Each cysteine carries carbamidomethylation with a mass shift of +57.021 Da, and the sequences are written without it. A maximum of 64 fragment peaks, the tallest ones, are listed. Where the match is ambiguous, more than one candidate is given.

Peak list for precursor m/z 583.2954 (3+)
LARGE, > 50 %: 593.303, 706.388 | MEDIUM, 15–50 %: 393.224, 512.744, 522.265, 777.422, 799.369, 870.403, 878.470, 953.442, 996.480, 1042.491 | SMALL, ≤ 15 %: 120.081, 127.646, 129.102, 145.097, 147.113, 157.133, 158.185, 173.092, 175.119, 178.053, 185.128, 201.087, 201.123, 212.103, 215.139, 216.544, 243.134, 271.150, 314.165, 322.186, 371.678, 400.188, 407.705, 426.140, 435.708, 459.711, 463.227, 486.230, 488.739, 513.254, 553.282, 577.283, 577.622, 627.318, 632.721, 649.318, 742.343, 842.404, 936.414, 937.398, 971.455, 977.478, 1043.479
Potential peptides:
- NRLENDGATALAEAFR	very high, 99%
Modifications: none | Chemical formula: C73H118N24O26 | Theoretical neutral mass: 1746.8649 Da | Error: -0.3 ppm | Backbone bonds with an ion: 12 of 15 | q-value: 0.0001 | Observed mass: 1746.864 Da | Order taken from the database: N1-R2, L3-N5
Fragment ions:
175.119  y1
322.186  y2
393.224  y3
522.265  y4
593.303  y5
706.388  y6
777.422  y7
878.470  y8
271.150  b2
627.318  b5
314.165  b5²⁺
742.343  b6
371.678  b6²⁺
799.369  b7
400.188  b7²⁺
870.403  b8
435.708  b8²⁺
971.455  b9
486.230  b9²⁺
1042.491  b10
953.442  b9-H2O
512.744  b10-H2O²⁺
577.622  prec-NH3³⁺
145.097  internal AT-CO
157.133  internal AL-CO
173.092  internal AT
185.128  internal AL
201.087  internal AE
215.139  internal LE-CO
243.134  internal LE
120.081  immonium F

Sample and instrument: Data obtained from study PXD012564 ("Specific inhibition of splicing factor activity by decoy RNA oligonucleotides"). This one is from Homo sapiens. The sample: strain: HEK293; material: nuclear extract; extract: biotinylated RNA oligonucleotide pull-down. Proteins were proteolysed with trypsin. Instrument of acquisition: Q Exactive. Fragment m/z values are singly charged equivalents where a charge could be assigned, and as recorded otherwise.